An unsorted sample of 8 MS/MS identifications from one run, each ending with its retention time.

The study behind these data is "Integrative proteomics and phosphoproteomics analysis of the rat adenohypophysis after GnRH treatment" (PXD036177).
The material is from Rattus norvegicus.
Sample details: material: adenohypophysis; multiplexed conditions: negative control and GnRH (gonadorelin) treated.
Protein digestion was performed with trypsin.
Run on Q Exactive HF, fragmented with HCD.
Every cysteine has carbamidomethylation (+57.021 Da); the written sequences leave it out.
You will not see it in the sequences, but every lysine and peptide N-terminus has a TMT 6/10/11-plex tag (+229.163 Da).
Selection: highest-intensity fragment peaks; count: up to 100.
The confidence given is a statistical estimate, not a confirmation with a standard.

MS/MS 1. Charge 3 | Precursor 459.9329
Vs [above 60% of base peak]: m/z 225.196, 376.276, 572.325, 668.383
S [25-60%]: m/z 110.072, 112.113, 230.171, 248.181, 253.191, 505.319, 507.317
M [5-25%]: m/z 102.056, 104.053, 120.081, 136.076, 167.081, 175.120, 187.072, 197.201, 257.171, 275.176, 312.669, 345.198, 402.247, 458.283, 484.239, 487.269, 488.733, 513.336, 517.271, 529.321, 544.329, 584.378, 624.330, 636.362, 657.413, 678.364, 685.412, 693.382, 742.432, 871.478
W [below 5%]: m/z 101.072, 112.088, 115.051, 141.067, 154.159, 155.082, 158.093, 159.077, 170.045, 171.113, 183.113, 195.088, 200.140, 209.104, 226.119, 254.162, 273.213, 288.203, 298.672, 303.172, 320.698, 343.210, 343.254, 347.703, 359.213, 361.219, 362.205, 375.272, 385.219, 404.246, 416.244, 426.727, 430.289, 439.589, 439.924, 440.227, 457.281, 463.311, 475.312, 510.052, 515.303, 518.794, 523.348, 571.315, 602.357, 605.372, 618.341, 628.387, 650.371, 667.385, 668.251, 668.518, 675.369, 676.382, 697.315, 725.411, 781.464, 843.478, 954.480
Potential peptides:
* DLNLGEMK (confidence 99%)
What each peak is:
668.383,b4-NH3
376.276,y1
572.325,b3
507.317,y2
230.171,tag ion
458.283,b2
345.198,b1
693.382,y4
104.053,Imm-M
742.432,b5
636.362,y3
102.056,Imm-E
544.329,a3
685.412,b4
871.478,b6
657.413,a4
430.289,a2
254.162,y2++
675.369,y4-H2O
843.478,a6
725.411,b5-NH3
tR = 40.2 min

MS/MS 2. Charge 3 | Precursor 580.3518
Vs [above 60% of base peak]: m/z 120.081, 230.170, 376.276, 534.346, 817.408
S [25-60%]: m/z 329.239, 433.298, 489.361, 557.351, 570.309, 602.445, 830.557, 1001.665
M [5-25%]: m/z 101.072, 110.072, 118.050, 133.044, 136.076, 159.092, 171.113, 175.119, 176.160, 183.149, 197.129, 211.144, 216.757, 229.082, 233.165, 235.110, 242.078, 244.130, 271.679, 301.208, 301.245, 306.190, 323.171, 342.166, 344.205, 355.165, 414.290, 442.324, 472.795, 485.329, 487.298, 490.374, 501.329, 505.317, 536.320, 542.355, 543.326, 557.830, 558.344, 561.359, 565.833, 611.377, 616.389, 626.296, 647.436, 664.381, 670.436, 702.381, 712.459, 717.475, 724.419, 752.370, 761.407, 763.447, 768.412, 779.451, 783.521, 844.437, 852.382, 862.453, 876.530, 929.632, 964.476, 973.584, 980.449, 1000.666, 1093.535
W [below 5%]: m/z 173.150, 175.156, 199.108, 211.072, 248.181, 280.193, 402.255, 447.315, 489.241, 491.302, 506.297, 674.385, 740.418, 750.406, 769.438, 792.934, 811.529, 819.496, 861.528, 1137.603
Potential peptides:
* VSSLYVGSDLLK (confidence 99%)
What each peak is:
376.276,y1
230.170,tag ion
602.445,y3
329.239,b1
489.361,y2
136.076,Imm-Y
301.245,a1
717.475,y4
779.451,b5
616.389,b4
861.528,y6
1137.603,b9
tR = 47.8 min

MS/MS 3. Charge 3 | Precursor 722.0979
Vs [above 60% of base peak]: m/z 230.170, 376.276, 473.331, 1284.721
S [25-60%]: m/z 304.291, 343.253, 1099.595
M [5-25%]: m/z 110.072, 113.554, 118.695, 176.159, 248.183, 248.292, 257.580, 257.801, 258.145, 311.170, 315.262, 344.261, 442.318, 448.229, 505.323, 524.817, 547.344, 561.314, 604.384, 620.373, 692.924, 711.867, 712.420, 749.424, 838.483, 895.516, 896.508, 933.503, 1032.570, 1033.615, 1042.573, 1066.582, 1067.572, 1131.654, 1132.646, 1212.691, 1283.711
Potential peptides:
* IVFCPSVVPVNHLPK (confidence 99%)
What each peak is:
230.170,tag ion
473.331,y2
376.276,y1
343.253,b1
1033.615,y7
1032.570,b7
749.424,b4
315.262,a1
1131.654,b8
110.072,Imm-H
933.503,b6
561.314,int(PVNHL)
442.318,b2
448.229,int(PVNH)
311.170,int(PVN)
Likely co-fragmented peptide: IGFGSFVEK (2+, m/z 721.43): b3 547.344, y3 604.384, y5 838.483, y7 1042.573, y8 1099.595
tR = 47.0 min

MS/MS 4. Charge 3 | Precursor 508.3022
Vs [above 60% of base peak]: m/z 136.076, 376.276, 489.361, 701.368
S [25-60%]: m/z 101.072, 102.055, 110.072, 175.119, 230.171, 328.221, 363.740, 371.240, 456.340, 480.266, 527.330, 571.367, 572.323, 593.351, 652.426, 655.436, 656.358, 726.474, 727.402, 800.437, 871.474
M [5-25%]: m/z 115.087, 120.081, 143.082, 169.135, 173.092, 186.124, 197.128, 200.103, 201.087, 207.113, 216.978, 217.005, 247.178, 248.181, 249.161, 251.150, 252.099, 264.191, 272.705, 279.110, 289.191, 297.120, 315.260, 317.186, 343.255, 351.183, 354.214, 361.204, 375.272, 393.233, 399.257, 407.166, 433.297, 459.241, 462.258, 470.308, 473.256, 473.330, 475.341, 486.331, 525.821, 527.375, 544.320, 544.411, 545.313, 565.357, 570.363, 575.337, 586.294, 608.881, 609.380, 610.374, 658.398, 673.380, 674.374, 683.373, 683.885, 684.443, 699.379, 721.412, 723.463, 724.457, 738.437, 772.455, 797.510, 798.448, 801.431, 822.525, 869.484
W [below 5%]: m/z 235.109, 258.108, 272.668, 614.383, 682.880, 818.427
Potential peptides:
* DNIEVAYLK (confidence 99%)
What each peak is:
376.276,y1
701.368,b4
136.076,Imm-Y
489.361,y2
652.426,y3
230.171,tag ion
572.323,b3
871.474,b6
102.055,Imm-E
800.437,b5
459.241,b2
723.463,y4
822.525,y5
tR = 42.2 min

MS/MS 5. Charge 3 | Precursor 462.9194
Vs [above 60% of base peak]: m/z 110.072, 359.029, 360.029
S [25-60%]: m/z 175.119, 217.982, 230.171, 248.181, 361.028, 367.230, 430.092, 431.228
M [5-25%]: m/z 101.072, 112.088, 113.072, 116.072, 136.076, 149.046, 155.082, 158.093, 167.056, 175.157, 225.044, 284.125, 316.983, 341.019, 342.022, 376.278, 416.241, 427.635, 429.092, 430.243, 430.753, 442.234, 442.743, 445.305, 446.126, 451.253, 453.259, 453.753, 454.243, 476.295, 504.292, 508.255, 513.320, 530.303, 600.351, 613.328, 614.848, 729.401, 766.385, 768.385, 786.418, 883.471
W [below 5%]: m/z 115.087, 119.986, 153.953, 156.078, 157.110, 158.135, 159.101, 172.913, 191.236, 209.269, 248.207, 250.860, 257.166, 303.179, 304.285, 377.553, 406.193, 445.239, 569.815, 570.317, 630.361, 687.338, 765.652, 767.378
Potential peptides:
* HHPGESPLGAR (confidence 99%)
What each peak is:
110.072,Imm-H
175.119,y1
230.171,tag ion
367.230,b1
504.292,b2
112.088,Imm-R-NH3
786.418,y8
600.351,y6
158.093,y1-NH3
513.320,y5
883.471,y9
442.234,y9++
476.295,a2
729.401,y7
284.125,int(PGE)
303.179,y3
257.166,y5++
157.110,y1-H2O
tR = 8.6 min

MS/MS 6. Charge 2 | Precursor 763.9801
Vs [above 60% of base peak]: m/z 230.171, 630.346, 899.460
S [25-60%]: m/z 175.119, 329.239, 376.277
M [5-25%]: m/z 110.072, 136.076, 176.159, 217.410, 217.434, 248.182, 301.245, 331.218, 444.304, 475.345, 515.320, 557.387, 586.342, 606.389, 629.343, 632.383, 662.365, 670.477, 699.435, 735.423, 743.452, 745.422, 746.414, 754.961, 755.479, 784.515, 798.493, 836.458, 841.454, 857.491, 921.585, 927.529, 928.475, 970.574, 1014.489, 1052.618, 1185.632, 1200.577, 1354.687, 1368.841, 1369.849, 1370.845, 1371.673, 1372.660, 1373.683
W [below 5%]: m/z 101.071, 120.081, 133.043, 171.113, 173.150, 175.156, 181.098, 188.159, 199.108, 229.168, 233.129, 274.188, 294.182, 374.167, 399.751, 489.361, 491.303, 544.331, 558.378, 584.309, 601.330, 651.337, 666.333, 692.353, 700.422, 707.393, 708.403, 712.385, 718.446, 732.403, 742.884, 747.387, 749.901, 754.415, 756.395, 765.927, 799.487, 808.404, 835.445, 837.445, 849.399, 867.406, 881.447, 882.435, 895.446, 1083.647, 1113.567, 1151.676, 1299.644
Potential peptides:
* TLLLNHMVK (confidence 99%)
What each peak is:
230.171,tag ion
376.277,y1
110.072,Imm-H
557.387,b3
743.452,y4
444.304,b2
475.345,y2
606.389,y3
857.491,y5
784.515,b5
670.477,b4
331.218,b1
970.574,y6
921.585,b6
1052.618,b7
1083.647,y7
1151.676,b8
Likely co-fragmented peptide: VWDPNSPLTDR (2+, m/z 764.90): y1 175.119, b2 515.320, y5 601.330, b3 630.346, y8 899.460, b6 928.475, y9 1014.489, y10 1200.577, b10 1354.687
tR = 39.8 min

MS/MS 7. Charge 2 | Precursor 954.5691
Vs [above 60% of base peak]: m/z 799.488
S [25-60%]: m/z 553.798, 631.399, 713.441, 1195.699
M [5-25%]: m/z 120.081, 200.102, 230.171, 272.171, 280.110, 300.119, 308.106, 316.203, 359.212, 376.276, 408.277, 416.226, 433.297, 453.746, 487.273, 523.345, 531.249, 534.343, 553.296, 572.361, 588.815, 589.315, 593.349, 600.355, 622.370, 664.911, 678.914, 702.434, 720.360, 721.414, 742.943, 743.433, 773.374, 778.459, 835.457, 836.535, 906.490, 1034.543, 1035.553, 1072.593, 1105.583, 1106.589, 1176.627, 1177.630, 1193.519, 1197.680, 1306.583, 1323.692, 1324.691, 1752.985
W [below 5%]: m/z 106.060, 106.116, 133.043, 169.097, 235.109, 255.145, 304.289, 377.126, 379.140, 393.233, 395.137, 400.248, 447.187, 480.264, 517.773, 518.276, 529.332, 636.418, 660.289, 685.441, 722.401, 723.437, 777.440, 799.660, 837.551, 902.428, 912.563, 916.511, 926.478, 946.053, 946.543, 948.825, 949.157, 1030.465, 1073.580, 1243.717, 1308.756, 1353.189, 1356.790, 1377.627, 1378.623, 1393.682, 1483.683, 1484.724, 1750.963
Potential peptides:
* EQLLPFDLSIFK (confidence 99%)
What each peak is:
713.441,b4
1195.699,y8
600.355,b3
230.171,tag ion
120.081,Imm-F
376.276,y1
487.273,b2
523.345,y2
359.212,b1
1072.593,b7
836.535,y5
702.434,y10-H2O++
572.361,a3
1308.756,y9
685.441,a4
636.418,y3
946.053,precursor-NH3++
Likely co-fragmented peptide: YSIQNAQAAFCFSETIPAPTGK (3+, m/z 953.83): y2 433.297, b2 480.264, y3 534.343, b3 593.349, y4 631.399, y6 799.488, b5 835.457, b6 906.490, b7 1034.543, b8 1105.583, b9 1176.627, b10 1323.692
tR = 56.6 min

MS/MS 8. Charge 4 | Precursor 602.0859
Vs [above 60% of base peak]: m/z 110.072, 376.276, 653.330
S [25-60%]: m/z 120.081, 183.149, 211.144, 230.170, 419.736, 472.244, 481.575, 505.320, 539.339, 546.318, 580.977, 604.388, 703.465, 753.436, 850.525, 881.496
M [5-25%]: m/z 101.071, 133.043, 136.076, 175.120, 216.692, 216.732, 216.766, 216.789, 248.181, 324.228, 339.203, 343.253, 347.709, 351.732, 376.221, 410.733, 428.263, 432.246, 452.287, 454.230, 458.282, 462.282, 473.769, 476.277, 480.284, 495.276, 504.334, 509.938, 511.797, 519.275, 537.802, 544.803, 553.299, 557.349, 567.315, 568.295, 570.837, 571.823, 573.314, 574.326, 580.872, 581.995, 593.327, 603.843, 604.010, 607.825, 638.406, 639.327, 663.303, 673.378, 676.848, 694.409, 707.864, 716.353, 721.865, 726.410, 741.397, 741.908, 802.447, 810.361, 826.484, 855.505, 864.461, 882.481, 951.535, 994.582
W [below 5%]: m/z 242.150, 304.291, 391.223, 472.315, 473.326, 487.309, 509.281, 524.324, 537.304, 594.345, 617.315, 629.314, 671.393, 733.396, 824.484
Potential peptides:
* KDEDAAGCHLFVVEK (confidence 99%)
What each peak is:
110.072,Imm-H
376.276,y1
653.330,b8++
604.388,y3
850.525,y5
481.575,b9+++
230.170,tag ion
120.081,Imm-F
505.320,y2
703.465,y4
573.314,b7++
721.865,b9++
519.275,b10+++
473.769,b4++
568.295,b11+++
544.803,b6++
802.447,precursor+++
351.732,b2++
133.043,Imm-C(cam)
487.309,y2-H2O
509.281,b5++
tR = 34.9 min